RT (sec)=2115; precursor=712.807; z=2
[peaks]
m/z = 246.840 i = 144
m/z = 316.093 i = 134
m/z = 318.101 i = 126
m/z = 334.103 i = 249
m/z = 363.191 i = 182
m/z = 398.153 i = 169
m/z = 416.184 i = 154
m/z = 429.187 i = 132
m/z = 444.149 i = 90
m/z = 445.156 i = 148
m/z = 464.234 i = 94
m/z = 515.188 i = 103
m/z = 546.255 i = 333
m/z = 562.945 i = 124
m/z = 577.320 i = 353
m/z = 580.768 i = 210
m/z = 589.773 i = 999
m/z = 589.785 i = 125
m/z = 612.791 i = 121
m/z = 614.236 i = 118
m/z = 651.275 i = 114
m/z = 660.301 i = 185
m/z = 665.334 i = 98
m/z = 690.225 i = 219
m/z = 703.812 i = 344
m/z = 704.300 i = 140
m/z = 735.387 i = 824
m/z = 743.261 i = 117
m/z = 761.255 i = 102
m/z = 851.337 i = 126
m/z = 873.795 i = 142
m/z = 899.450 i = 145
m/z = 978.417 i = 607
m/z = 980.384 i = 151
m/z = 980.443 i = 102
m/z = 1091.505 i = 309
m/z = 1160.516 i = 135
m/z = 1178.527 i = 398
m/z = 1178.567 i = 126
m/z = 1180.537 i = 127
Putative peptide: DMSLY[+79.9663]ASLTSEK
Probability correct: 99%
Could also be: none close
Mods: phosphorylation on Y5 | Chemical formula: C57H94N13O25PS | Calculated monoisotopic mass: 1423.5942 Da | Matched intensity: 64% | Bonds covered: 8 of 11 | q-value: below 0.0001 | Source protein: Microtubule-associated protein 1B (MAP1B, P46821) | Position in protein: 1758-1769 | Taxon: Homo sapiens | Precursor neutral mass: 1423.599 Da | Order not fixed by the main ion series: D1-M2, S10-K12
Peak annotations: 316.09 (b3-18), 334.10 (b3), 363.19 (y3), 429.19 (b4-18), 464.23 (y4), 515.19 (internal SLY[+79.9663]A), 546.26 (y9^2+), 577.32 (y5), 580.77 (y10-18^2+), 589.77 (y10^2+), 690.23 (b5), 704.30 (p-17^2+), 735.39 (y7), 761.26 (b6), 978.42 (y8), 1091.51 (y9), 1160.52 (y10-18), 1178.53 (y10)

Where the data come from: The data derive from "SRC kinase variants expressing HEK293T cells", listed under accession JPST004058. This sample is of Homo sapiens origin. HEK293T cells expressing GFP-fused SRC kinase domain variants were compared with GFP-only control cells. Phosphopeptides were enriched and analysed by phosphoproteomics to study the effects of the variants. Sample conditions: strain: HEK293T; material: cell lysate; extract: TiO2 phosphopeptide enrichment. For digestion, trypsin was used.